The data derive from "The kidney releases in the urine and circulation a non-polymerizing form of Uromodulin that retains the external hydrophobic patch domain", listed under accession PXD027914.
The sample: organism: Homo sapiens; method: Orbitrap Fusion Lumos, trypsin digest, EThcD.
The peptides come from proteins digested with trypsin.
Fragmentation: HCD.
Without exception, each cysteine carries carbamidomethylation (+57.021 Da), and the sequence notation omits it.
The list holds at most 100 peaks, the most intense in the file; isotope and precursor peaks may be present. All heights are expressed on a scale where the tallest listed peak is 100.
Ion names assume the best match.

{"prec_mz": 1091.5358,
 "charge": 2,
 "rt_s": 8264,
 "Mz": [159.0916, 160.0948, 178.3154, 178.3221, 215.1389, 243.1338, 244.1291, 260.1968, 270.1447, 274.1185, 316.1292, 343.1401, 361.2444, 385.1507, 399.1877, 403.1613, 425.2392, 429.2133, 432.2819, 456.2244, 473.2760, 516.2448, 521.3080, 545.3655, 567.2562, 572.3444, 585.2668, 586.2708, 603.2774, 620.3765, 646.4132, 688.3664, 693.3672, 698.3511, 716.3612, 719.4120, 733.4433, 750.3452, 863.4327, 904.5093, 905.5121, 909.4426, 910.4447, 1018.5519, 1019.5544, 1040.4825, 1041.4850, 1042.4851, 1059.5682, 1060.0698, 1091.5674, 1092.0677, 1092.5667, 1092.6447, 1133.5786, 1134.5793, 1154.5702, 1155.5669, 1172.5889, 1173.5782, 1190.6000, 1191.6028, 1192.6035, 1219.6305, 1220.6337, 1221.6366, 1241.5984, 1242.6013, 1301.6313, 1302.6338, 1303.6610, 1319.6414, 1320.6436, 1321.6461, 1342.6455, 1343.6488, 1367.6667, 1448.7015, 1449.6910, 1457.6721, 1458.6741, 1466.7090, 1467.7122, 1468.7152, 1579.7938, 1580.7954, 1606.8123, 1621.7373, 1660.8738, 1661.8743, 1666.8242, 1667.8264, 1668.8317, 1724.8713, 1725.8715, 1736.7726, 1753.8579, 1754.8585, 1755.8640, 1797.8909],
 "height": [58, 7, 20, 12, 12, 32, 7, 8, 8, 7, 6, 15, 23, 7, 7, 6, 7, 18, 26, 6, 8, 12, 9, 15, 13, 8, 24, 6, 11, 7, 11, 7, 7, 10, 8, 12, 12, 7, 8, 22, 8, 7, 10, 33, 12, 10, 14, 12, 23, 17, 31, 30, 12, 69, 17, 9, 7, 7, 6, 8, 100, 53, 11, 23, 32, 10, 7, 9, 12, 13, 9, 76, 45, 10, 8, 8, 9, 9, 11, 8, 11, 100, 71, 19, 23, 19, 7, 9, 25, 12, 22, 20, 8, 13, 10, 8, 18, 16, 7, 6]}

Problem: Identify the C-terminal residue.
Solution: Lysine, i.e. K.

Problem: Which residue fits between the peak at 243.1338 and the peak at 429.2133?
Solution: For a gap of 186.0795, the match is tryptophan (W), with residue mass 186.0793.

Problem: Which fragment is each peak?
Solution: 260.1968 -> y2 | 361.2444 -> y3 | 432.2819 -> y4 | 545.3655 -> y5 | 646.4132 -> y6 | 733.4433 -> y7 | 904.5093 -> y9 | 1018.5519 -> y10 | 1133.5786 -> y11 | 1190.6000 -> y12 | 1319.6414 -> y13 | 1466.7090 -> y14 | 1579.7938 -> y15 | 1666.8242 -> y16 | 1753.8579 -> y17 | 243.1338 -> b2 | 429.2133 -> b3 | 516.2448 -> b4 | 603.2774 -> b5 | 716.3612 -> b6 | 863.4327 -> b7 | 1172.5889 -> y12-H2O | 1173.5782 -> y12-NH3 | 1301.6313 -> y13-H2O | 1448.7015 -> y14-H2O | 1449.6910 -> y14-NH3 | 585.2668 -> b5-H2O | 698.3511 -> b6-H2O | 215.1389 -> a2 | 688.3664 -> a6 | 274.1185 -> WS internal | 316.1292 -> EW internal | 385.1507 -> EWS-H2O internal | 403.1613 -> EWS internal | 159.0916 -> immonium W | 160.0948 -> immonium W 13C | 586.2708 -> b5-H2O 13C | 905.5121 -> y9 13C | 1019.5544 -> y10 13C | 1134.5793 -> y11 13C | 1191.6028 -> y12 13C | 1192.6035 -> y12 13C2 | 1302.6338 -> y13-H2O 13C | 1320.6436 -> y13 13C | 1321.6461 -> y13 13C2 | 1467.7122 -> y14 13C | 1468.7152 -> y14 13C2 | 1580.7954 -> y15 13C | 1667.8264 -> y16 13C | 1668.8317 -> y16 13C2 | 1754.8585 -> y17 13C | 1755.8640 -> y17 13C2

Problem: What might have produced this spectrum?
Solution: IEWSSLFEGDNGNSTLATIK
P(correct): 99%

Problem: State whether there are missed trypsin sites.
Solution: No.